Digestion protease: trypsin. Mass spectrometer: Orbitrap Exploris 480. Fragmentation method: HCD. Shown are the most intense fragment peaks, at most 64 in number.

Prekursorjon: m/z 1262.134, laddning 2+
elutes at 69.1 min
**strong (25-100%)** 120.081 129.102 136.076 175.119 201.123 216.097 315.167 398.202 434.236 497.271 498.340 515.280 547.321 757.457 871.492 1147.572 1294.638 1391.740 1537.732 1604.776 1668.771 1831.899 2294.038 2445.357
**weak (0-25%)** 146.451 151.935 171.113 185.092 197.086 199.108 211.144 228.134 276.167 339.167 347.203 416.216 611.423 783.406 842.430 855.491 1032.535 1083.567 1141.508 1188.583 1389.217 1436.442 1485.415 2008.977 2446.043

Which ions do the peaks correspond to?
175.119 (y1) | 276.167 (y2) | 347.203 (y3) | 434.236 (y4) | 547.321 (y5) | 757.457 (y7) | 871.492 (y8) | 1147.572 (y10) | 1294.638 (y11) | 1537.732 (y13) | 1668.771 (y14) | 2008.977 (y17) | 201.123 (b2) | 416.216 (b4) | 515.280 (b5) | 855.491 (b8) | 1604.776 (y14-64) | 1831.899 (y16-64) | 398.202 (b4-18) | 497.271 (b5-18) | 211.144 (internal PL) | 216.097 (internal SQ) | 228.134 (internal QV) | 315.167 (internal SQV) | 120.081 (F immonium)

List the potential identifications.
* SISQVLNLMDQFM[Oxidation]ENPLLSATR [confident, 99%]